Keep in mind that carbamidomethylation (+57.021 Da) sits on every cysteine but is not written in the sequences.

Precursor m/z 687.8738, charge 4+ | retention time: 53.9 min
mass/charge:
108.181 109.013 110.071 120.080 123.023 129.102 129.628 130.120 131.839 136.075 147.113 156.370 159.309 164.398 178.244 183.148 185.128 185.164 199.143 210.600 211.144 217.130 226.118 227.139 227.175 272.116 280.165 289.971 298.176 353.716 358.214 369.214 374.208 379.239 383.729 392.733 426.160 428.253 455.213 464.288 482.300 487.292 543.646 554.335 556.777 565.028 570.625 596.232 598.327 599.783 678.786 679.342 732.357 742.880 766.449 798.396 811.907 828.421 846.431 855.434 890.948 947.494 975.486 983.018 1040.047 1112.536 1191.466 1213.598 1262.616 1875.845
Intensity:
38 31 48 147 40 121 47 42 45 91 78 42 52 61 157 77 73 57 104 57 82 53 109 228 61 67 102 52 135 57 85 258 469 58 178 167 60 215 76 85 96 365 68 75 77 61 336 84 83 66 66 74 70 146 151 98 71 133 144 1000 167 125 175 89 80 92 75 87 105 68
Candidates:
#1 (+42.01)-LAFLPSLALAPQGTITHFGSHVEATK (0.85)
#2 other (0.15)
Chemical formula: C127H198N32O36
Explained intensity: 64%
Bonds covered: 13 of 25
Residues the ladder does not order: L1-A2, P5-L7, P11-Q12, G13-I15, G19-T25
What each peak is:
  110.071 Imm-H
  120.080 Imm-F
  129.102 y1-H2O
  147.113 y1
  183.148 int. LP-CO
  185.128 int. LA
  199.143 a2
  211.144 int. LP
  226.118 int. PQ
  227.139 b2
  280.165 int. LPS-H2O
  298.176 int. LPS
  358.214 int. FLP
  369.214 int. PSLA
  374.208 b3
  482.300 int. PSLAL
  487.292 b4
  556.777 y10²⁺
  570.625 y16³⁺
  742.880 y14²⁺
  766.449 b7-H2O
  798.396 y15-NH3²⁺
  828.421 y8
  846.431 y16-H2O²⁺
  855.434 y16²⁺
  890.948 y17²⁺
  947.494 y18²⁺
  975.486 y9
  983.018 y19²⁺
  1213.598 y11

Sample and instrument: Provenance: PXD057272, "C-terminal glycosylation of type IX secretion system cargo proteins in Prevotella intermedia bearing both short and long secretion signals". Taxonomy: Prevotella intermedia ATCC 25611 = DSM 20706. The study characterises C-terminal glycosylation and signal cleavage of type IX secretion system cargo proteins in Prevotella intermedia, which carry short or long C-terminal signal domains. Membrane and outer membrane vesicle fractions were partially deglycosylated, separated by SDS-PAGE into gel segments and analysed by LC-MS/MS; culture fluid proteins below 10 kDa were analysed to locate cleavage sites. Recorded for this sample: strain: ATCC 25611; medium: brain-heart infusion and tryptic soy broth with hemin, vitamin K and cysteine; time: 24 h growth. Protease used: trypsin. Data were collected on Orbitrap Fusion Lumos.